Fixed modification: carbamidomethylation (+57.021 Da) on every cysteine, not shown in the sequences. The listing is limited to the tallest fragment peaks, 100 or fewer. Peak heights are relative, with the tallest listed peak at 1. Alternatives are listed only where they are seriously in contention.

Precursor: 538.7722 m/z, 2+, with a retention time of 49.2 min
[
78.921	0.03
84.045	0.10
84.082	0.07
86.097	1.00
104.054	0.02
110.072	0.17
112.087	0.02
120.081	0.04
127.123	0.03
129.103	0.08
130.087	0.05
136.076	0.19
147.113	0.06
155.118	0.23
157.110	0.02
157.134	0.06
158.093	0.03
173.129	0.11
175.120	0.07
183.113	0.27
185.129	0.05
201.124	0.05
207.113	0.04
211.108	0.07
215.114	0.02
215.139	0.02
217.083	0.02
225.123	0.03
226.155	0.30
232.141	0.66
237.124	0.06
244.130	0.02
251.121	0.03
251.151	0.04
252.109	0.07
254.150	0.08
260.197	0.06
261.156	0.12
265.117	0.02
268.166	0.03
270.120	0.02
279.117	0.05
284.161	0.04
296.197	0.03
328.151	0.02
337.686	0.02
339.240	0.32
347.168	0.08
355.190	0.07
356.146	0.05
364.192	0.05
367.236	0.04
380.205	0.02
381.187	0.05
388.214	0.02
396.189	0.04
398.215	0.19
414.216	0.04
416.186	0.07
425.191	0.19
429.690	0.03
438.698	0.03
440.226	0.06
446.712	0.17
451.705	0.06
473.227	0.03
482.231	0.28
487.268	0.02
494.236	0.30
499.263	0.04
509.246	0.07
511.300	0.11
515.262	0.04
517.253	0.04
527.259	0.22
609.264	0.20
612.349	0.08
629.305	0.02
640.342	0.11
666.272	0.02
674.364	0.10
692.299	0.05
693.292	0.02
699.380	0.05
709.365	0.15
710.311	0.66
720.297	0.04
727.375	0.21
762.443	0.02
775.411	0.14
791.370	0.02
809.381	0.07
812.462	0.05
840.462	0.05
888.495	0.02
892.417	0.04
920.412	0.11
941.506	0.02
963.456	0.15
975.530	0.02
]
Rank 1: IAT(-h2o)VTDFDGR
Confidence in the match: fairly high, 90%
Mods: dehydration on T3
Formula: C47H73N13O16
Calculated monoisotopic mass: 1075.5298 Da
Precursor error: +0.0 ppm
Share of listed intensity explained: 54%
Source protein: TonB-dependent receptor, plug (PBR_0363, D8DY14)
Marked peaks:
- immonium L/I, 86.097
- y2, 232.141
- y6, 710.311
- a4, 339.240
- y4, 494.236
- y9^2, 482.231
- internal T(-h2o)V, 183.113
- internal T(-h2o)V-28, 155.118
- y5, 609.264
- y8^2, 446.712
- y9, 963.456
- internal VT-28, 173.129
- y3, 347.168
- internal AT(-h2o)V, 254.150
- y1, 175.120
- y7, 809.381
- a2, 157.134
- internal VT, 201.124
- y6-18, 692.299
- b2, 185.129
- internal T(-h2o)VT, 284.161
- y8, 892.417
- immonium F, 120.081
- b4, 367.236
- y7-18^2, 396.189
- y9-18^2, 473.227
- y1-17, 158.093
- b3, 268.166
- y2-17, 215.114
- internal TD, 217.083
- immonium R-17, 112.087
- y7-18, 791.370
- y1-18, 157.110
- y6-17, 693.292

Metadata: The sample was taken from Segatella baroniae B14. Conditions of this sample: strain: B14; material: cells; medium: M2-B. The proteins were cleaved with trypsin. Spectra were recorded on Q Exactive HF using HCD fragmentation.